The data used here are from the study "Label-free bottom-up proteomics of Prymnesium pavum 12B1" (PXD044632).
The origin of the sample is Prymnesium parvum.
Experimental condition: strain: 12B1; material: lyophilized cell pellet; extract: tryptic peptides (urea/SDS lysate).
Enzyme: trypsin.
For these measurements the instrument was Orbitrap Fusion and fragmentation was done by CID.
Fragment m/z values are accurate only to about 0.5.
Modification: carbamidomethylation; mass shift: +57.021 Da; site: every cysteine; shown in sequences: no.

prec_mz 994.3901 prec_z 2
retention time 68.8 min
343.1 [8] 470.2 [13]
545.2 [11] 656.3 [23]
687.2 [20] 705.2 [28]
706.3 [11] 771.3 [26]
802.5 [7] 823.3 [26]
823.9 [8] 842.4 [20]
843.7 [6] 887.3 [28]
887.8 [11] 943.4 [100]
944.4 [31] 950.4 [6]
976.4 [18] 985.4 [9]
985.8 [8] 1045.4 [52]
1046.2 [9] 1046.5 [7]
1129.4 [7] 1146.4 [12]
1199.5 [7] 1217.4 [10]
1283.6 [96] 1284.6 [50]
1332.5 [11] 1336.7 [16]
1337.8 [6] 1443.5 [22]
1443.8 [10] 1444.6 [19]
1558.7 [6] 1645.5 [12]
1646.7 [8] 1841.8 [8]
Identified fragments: y3 +CYK 470.2, y5 +GE 656.3, y6 +D 771.3, y7 +A 842.4, y8 +T 943.4, y11 +PGW 1283.6, y12 +C 1443.5, y13 +D 1558.7, y14 +S 1645.5, y14^2+ 823.3, y15^2+ +Q 887.3, b3 +DVQ 343.1, b5 +SD 545.2, b6 +C 705.2, b9 +PGW 1045.4, b10 +T 1146.4, b11 +A 1217.4, b12 +D 1332.5, b16 1841.8, b6-H2O 687.2, b11-H2O 1199.5, parent-H2O^2+ 985.4, b6 13C 706.3, y8 13C 944.4, b9 13C 1046.2, y11 13C 1284.6, y14 13C 1646.7
Suggested sequence: DVQSDCPGWTADGECYK - firm, 99%
Formula: C82H118N22O32S2; Cleavages seen: 11 of 16; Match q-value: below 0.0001; Protein match: ShKT domain-containing protein (AB1Y20_021175, A0AB34JKS4); Position in protein: 140-156